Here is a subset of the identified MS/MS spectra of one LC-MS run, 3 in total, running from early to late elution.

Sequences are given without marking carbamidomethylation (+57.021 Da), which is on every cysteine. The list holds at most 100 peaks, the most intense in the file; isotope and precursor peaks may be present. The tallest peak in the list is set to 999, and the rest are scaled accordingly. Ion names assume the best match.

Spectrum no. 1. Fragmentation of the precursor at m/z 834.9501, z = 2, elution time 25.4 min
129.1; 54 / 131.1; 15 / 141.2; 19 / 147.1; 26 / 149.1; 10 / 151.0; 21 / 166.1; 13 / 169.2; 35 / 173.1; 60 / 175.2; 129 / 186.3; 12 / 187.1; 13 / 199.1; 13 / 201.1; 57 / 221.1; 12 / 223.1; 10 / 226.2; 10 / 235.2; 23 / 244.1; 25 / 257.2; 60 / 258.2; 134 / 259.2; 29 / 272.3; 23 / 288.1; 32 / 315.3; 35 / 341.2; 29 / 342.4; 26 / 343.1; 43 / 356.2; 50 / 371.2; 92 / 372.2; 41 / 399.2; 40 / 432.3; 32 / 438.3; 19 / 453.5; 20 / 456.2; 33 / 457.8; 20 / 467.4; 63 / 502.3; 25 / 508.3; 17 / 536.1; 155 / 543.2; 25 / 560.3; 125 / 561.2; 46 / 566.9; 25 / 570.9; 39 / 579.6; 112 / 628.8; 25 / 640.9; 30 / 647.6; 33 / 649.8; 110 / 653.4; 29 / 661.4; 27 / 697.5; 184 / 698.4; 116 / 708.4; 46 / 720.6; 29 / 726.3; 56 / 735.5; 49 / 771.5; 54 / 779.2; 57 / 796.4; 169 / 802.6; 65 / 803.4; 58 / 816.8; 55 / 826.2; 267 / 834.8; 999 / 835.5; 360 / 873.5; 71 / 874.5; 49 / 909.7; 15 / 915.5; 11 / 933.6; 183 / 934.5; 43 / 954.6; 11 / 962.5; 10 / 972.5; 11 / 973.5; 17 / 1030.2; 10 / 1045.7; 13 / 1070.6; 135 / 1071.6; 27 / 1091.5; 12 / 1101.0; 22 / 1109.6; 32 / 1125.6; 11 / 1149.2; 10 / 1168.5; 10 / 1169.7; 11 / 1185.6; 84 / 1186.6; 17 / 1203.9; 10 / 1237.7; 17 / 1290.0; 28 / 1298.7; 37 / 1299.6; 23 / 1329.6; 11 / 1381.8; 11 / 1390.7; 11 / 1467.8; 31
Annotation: 175.2 (y1+), 432.3 (y4+), 560.3 (y6+), 697.5 (y7+), 796.4 (y8+), 933.6 (y9+), 467.4 (y9++), 1070.6 (y10+), 536.1 (y10++), 1185.6 (y11+), 1298.7 (y12+), 649.8 (y12++), 201.1 (b2+), 258.2 (b3+), 371.2 (b4+), 873.5 (b8+), 972.5 (b9+), 1109.6 (b10+), 1237.7 (b12+), 257.2 (y2-NH3+), 915.5 (y9-H2O+), 1168.5 (y11-NH3+), 954.6 (b9-H2O+), 1091.5 (b10-H2O+), 173.1 (a2+), 708.4 (a7+), 826.2 (precursor-H2O++), 561.2 (y6+ 13C), 874.5 (b8+ 13C), 934.5 (y9+ 13C), 1071.6 (y10+ 13C), 1186.6 (y11+ 13C), 1299.6 (y12+ 13C)
Candidate sequences:
#1 TVGLIDHHVHGASAVR - 99%
Share of listed intensity explained: 43%

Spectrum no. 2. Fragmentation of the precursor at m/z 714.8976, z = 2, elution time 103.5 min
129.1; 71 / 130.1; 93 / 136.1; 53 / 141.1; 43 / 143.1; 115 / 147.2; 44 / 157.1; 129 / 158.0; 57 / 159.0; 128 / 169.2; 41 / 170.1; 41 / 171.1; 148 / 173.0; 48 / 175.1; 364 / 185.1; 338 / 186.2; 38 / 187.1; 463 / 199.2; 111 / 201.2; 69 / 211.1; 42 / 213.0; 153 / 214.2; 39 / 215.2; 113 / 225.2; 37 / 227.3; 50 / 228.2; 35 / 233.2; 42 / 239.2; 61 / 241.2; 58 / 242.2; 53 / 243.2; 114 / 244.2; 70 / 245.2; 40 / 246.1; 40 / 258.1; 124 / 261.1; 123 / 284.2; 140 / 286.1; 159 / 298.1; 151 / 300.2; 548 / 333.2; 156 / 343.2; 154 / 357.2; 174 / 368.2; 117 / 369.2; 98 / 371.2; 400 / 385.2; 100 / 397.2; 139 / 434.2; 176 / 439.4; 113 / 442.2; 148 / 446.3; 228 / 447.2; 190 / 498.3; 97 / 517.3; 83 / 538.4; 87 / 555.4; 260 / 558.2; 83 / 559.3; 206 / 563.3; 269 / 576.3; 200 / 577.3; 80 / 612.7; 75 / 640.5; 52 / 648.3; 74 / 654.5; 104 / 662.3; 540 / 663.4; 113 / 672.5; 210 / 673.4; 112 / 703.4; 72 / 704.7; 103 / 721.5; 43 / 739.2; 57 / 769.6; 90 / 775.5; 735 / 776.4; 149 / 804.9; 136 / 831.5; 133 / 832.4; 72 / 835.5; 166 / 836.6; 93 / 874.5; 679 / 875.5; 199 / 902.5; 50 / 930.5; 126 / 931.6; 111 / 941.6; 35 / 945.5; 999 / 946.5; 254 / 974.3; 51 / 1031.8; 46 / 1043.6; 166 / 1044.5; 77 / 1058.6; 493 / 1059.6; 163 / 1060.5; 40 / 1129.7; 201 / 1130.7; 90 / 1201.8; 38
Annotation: 175.1 (y1+), 434.2 (y3+), 563.3 (y4+), 662.3 (y5+), 775.5 (y6+), 874.5 (y7+), 945.5 (y8+), 1058.6 (y9+), 1129.7 (y10+), 187.1 (b2+), 300.2 (b3+), 371.2 (b4+), 555.4 (b6+), 654.5 (b7+), 157.1 (y1-H2O+), 169.2 (b2-H2O+), 343.2 (a4+), 663.4 (y5+ 13C), 776.4 (y6+ 13C), 875.5 (y7+ 13C), 946.5 (y8+ 13C), 1059.6 (y9+ 13C), 1130.7 (y10+ 13C)
Candidate sequences:
#1 GELALAVLVEQMR - 99%
Share of listed intensity explained: 50%

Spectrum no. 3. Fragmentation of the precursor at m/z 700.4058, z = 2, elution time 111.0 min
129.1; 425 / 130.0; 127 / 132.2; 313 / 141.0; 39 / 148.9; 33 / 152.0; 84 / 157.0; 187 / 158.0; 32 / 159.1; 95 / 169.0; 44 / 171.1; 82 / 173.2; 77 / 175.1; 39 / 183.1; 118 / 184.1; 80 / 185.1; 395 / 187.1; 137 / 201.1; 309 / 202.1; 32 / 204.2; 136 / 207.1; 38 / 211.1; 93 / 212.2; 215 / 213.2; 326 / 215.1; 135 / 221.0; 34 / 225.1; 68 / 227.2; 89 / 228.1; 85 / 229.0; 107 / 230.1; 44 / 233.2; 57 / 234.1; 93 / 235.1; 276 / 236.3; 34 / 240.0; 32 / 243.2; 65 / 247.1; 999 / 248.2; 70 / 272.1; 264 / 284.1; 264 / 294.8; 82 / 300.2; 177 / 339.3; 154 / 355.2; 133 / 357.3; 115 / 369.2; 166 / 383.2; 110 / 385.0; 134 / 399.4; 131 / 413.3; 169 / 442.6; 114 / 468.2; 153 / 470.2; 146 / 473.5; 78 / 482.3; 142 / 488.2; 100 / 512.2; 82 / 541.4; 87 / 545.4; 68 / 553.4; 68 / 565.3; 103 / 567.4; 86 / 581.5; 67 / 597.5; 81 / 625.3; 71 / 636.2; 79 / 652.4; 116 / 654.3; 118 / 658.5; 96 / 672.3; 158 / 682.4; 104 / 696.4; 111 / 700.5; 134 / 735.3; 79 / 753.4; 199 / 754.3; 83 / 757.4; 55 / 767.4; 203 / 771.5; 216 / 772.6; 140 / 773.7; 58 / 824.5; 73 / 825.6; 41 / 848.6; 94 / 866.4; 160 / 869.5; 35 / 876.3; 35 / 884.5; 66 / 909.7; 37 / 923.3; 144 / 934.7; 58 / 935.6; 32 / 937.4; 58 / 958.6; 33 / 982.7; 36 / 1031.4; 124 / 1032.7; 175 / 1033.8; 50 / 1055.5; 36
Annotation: 132.2 (y1+), 247.1 (y2+), 213.2 (b2+), 284.1 (b3+), 771.5 (b8+), 884.5 (b9+), 468.2 (b5-H2O+), 567.4 (b6-H2O+), 753.4 (b8-H2O+), 185.1 (a2+), 357.3 (a4+), 682.4 (b7-H2O+ or y7-H2O+), 754.3 (b8-H2O+ 13C), 772.6 (b8+ 13C)
Candidate sequences:
#1 LVATTVDALLGVDL - 99%
Share of listed intensity explained: 28%

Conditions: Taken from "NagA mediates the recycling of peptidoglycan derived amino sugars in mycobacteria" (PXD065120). Derived from Mycolicibacterium smegmatis. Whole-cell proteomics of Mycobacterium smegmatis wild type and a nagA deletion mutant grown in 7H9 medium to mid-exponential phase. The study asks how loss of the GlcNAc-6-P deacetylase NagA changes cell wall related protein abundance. Cells grown in 7H9 to OD600 0.8, lysed by lysozyme, bead-beating and sonication; proteins run briefly on SDS-PAGE, in-gel trypsin digestion; nanoLC on Orbitrap Fusion, HCD, label-free. The sample: material: whole cells; medium: Middlebrook 7H9; time: mid-exponential phase (OD600 0.8); genotype: wild type. The proteins had been digested by trypsin. Spectrometer: Orbitrap Fusion. Low-resolution MS/MS; allow 0.5 m/z on fragment masses.